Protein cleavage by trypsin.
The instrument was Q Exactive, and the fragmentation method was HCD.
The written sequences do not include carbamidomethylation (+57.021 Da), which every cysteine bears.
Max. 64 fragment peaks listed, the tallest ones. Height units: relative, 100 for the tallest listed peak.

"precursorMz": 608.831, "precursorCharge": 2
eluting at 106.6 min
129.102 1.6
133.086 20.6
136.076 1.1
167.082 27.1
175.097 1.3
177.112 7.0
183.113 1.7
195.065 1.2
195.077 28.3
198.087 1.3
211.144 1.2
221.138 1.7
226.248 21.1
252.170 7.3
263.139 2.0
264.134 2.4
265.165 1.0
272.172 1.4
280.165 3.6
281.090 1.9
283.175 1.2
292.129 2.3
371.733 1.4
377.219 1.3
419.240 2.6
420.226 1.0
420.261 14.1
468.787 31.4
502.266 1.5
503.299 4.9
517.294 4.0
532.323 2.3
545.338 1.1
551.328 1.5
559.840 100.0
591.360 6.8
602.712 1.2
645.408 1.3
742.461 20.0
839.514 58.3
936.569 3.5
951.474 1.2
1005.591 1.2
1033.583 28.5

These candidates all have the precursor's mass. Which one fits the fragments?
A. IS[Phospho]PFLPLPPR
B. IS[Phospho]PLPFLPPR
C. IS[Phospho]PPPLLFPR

C fits best. b and y ion matches: 6 for A, 6 for B and 11 for C.

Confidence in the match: 99%
Annotation: 272.172 [y2], 419.240 [y3], 532.323 [y4], 645.408 [y5], 742.461 [y6], 371.733 [y6(2+)], 839.514 [y7], 420.261 [y7(2+)], 936.569 [y8], 468.787 [y8(2+)], 281.090 [b2], 1005.591 [y9-98], 503.299 [y9-98(2+)], 183.113 [b2-98], 280.165 [b3-98], 377.219 [b4-98], 559.840 [p-98(2+)], 211.144 [internal-PL]